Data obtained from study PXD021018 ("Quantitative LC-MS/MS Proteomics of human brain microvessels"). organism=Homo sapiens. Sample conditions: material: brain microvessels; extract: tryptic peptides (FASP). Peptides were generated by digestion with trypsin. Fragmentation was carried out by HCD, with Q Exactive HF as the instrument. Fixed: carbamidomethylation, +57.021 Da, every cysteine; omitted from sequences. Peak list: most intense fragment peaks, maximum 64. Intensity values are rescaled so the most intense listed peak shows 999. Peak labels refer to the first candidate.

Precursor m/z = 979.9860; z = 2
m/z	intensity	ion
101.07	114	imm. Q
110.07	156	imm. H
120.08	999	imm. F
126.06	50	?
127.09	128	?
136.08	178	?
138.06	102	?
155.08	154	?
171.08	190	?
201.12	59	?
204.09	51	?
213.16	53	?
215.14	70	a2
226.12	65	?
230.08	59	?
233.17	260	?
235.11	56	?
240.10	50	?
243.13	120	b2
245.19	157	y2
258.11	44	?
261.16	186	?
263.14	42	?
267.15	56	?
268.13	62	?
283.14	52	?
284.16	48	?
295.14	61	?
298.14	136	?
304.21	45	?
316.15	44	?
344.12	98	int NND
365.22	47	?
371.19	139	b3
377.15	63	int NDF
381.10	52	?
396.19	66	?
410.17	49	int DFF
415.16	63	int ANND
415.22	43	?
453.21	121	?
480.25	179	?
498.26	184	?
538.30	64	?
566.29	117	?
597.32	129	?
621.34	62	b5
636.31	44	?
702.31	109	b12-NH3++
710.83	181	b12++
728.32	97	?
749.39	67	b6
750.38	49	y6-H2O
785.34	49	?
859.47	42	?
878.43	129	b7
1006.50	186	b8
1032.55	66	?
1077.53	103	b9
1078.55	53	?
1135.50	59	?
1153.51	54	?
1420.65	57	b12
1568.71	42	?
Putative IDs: {"IEQLHQEQANNDFFLL": "high, 99%"}
Elemental formula: C88H131N23O28
Error: +2.1 ppm
Explained intensity: 44%
Backbone bonds with an ion: 9 of 15
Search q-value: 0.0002
Species: Homo sapiens
Neutral mass: 1957.957 Da
Termini: one end was not made by the enzyme
Residues the ladder does not order: I1-E2, L4-H5, N10-D12